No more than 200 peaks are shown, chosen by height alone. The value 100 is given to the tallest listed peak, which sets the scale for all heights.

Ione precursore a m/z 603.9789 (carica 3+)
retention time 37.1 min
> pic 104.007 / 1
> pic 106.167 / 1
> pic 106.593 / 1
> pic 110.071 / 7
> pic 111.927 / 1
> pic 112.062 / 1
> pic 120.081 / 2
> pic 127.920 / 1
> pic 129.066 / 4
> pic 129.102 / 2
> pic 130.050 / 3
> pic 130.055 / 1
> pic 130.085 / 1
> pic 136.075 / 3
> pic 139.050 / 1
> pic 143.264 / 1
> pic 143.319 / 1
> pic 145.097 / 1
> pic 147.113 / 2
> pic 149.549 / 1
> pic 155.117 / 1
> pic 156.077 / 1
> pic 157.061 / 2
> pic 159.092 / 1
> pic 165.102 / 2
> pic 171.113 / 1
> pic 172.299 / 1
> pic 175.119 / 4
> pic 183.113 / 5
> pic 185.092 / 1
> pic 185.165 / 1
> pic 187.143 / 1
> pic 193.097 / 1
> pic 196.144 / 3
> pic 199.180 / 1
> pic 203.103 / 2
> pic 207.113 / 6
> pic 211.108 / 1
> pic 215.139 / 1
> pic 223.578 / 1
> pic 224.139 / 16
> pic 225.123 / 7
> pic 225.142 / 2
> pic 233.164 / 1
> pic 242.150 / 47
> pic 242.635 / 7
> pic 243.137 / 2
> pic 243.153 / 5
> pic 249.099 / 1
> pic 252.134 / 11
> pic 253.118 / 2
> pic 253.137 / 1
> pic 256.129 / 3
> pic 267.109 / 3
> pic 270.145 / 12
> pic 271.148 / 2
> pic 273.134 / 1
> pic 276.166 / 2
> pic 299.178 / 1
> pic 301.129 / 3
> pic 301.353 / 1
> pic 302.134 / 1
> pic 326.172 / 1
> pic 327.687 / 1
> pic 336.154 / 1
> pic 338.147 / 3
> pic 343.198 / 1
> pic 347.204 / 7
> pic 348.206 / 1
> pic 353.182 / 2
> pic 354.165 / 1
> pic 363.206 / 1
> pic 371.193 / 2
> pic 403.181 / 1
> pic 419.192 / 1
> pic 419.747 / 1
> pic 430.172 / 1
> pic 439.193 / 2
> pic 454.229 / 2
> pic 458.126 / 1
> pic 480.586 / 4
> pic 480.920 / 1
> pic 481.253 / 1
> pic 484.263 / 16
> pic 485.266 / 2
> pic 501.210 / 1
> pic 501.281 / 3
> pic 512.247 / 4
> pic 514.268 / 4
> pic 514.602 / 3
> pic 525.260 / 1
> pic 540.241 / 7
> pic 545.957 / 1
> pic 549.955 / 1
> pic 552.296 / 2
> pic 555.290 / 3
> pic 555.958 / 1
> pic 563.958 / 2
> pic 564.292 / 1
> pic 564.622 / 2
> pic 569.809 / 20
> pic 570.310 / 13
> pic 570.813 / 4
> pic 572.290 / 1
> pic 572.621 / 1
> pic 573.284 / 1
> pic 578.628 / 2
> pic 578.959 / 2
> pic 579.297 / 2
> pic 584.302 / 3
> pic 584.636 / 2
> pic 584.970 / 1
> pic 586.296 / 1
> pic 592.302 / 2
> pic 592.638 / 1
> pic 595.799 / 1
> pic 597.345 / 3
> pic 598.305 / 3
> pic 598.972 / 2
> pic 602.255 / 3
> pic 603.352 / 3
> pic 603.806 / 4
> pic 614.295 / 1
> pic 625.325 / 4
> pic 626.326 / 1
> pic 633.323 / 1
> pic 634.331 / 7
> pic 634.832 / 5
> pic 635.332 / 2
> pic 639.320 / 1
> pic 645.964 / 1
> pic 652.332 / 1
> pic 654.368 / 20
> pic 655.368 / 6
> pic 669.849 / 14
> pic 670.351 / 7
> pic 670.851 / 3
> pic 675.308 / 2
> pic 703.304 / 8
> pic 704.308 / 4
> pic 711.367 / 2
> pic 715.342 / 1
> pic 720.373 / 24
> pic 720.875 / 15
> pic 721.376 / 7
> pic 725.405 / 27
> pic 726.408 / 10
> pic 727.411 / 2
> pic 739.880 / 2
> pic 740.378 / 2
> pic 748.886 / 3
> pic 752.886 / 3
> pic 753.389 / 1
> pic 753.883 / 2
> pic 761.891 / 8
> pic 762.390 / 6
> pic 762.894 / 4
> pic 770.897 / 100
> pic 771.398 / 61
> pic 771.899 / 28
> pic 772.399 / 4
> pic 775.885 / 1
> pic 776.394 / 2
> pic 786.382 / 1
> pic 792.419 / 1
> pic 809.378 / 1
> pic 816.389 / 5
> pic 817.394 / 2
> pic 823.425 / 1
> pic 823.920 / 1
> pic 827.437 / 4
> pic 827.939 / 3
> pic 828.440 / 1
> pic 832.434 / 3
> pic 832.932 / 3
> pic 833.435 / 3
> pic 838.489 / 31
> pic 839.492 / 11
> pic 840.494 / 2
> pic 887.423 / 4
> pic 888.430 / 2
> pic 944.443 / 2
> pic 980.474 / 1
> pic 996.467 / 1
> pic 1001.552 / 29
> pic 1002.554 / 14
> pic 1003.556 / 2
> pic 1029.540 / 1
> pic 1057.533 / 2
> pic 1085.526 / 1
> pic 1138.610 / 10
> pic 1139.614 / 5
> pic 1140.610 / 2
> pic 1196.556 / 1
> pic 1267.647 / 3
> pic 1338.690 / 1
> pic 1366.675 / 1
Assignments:
175.12 → y1
276.17 → y2
347.20 → y3
484.26 → y4
242.64 → y4(2+)
597.35 → y5
299.18 → y5(2+)
654.37 → y6
327.69 → y6(2+)
725.41 → y7
363.21 → y7(2+)
838.49 → y8
419.75 → y8(2+)
1001.55 → y9
501.28 → y9(2+)
1138.61 → y10
569.81 → y10(2+)
1267.65 → y11
634.33 → y11(2+)
1338.69 → y12
669.85 → y12(2+)
720.37 → y13(2+)
480.59 → y13(3+)
770.90 → y14(2+)
514.27 → y14(3+)
827.44 → y15(2+)
157.06 → b1
270.15 → b2
371.19 → b3
809.38 → b7
1085.53 → b9
165.10 → y3-H2O(2+)
625.33 → y11-H2O(2+)
711.37 → y13-H2O(2+)
761.89 → y14-H2O(2+)
252.13 → b2-H2O
253.12 → b2-NH3
353.18 → b3-H2O
354.17 → b3-NH3
454.23 → b4-H2O
1196.56 → b11-NH3
129.07 → a1
242.15 → a2
343.20 → a3
1057.53 → a9
598.31 → precursor-NH3(3+)
171.11 → internal-GI
185.09 → internal-TT-H2O
187.14 → internal-IT-CO
203.10 → internal-TT
215.14 → internal-IT
249.10 → internal-EH-H2O
267.11 → internal-EH
273.13 → internal-HY-CO
301.13 → internal-HY
302.13 → internal-TAE
338.15 → internal-AEH
403.18 → internal-TTAE
430.17 → internal-EHY
439.19 → internal-TAEH
501.21 → internal-AEHY
110.07 → imm H
136.08 → imm Y
243.14 → y4(2+) M+1
243.15 → a2 M+1
253.14 → b2-H2O M+1
271.15 → b2 M+1
348.21 → y3 M+1
480.92 → y13(3+) M+1
481.25 → y13(3+) M+2
485.27 → y4 M+1
514.60 → y14(3+) M+1
570.31 → y10(2+) M+1
570.81 → y10(2+) M+2
634.83 → y11(2+) M+1
635.33 → y11(2+) M+2
655.37 → y6 M+1
670.35 → y12(2+) M+1
670.85 → y12(2+) M+2
720.88 → y13(2+) M+1
721.38 → y13(2+) M+2
726.41 → y7 M+1
727.41 → y7 M+2
762.39 → y14-H2O(2+) M+1
762.89 → y14-H2O(2+) M+2
771.40 → y14(2+) M+1
771.90 → y14(2+) M+2
772.40 → y14(2+) M+3
827.94 → y15(2+) M+1
828.44 → y15(2+) M+2
839.49 → y8 M+1
840.49 → y8 M+2
1002.55 → y9 M+1
1003.56 → y9 M+2
1139.61 → y10 M+1
1140.61 → y10 M+2
Proposed peptide: [Acetyl]-NITTAEHYLAGIHATR, probable, 85%
PTMs: acetylation on the N-terminus; Elemental formula: C79H124N24O25; Error: -1.1 ppm; Matched intensity: 78%; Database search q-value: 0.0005; Neutral mass: 1808.915 Da

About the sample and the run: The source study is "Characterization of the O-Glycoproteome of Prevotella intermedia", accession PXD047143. The sample analysed here came from Prevotella intermedia ATCC 25611 = DSM 20706. Sample conditions: strain: ATCC 25611. Enzymatic digestion was performed using trypsin. Note that the instrument was Orbitrap Fusion Lumos.